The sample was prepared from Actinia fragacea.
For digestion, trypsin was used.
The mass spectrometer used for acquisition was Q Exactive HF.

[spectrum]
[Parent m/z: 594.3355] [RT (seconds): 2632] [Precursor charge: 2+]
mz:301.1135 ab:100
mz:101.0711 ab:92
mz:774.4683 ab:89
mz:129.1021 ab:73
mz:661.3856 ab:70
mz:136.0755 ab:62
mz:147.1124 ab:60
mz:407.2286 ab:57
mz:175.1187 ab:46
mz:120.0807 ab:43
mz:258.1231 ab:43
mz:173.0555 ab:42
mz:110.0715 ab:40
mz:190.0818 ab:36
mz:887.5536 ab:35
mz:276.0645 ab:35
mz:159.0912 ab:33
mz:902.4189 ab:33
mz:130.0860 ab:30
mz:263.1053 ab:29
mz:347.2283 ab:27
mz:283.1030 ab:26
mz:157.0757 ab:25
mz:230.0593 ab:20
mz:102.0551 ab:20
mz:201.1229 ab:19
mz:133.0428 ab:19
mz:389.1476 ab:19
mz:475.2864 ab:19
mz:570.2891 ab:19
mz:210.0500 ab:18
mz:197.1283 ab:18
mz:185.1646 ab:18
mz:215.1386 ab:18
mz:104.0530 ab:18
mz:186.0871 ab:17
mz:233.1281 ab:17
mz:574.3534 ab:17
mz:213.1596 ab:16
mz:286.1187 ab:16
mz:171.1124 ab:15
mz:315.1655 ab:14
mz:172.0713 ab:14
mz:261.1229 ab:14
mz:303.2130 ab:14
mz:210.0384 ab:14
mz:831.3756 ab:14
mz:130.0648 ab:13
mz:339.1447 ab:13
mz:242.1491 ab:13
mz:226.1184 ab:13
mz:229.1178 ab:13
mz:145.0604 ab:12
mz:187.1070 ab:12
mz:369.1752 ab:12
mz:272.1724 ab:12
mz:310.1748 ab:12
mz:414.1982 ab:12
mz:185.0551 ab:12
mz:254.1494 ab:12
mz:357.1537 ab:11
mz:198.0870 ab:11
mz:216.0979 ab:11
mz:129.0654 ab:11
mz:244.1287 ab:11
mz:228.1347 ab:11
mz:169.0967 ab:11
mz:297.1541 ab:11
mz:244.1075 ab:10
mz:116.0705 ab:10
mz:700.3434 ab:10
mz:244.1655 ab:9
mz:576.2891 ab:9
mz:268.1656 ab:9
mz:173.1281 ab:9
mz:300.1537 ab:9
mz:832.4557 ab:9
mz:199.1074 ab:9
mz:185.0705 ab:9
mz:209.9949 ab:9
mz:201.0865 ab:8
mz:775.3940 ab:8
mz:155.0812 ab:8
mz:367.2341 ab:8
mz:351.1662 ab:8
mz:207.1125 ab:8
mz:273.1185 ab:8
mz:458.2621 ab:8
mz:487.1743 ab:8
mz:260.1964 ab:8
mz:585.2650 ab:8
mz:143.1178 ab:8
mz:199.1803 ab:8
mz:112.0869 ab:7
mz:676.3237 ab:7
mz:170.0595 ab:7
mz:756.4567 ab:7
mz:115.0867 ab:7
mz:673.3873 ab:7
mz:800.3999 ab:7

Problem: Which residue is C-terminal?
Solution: That is lysine (K).

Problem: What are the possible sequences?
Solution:
  DGQILSVQSIK (secure)

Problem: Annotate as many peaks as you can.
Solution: 101.0711 imm Q, 129.1021 y1-H2O, 130.0860 y1-NH3, 145.0604 a2, 147.1124 y1, 173.0555 b2, 260.1964 y2, 273.1185 a3, 283.1030 b3-H2O, 297.1541 SVQ-H2O internal, 301.1135 b3, 315.1655 SVQ internal, 347.2283 y3, 414.1982 b4, 458.2621 y4-NH3, 475.2864 y4, 574.3534 y5, 661.3856 y6, 756.4567 y7-H2O, 774.4683 y7, 887.5536 y8

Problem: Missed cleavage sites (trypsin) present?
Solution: Count: 0.

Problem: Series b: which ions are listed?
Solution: b2, b3 and b4.

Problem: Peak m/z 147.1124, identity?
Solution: The annotation at m/z 147.1124 is y1, which stands for the last residue (K), charge 1+.

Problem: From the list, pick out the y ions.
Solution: y1, y2, y3, y4, y5, y6, y7 and y8.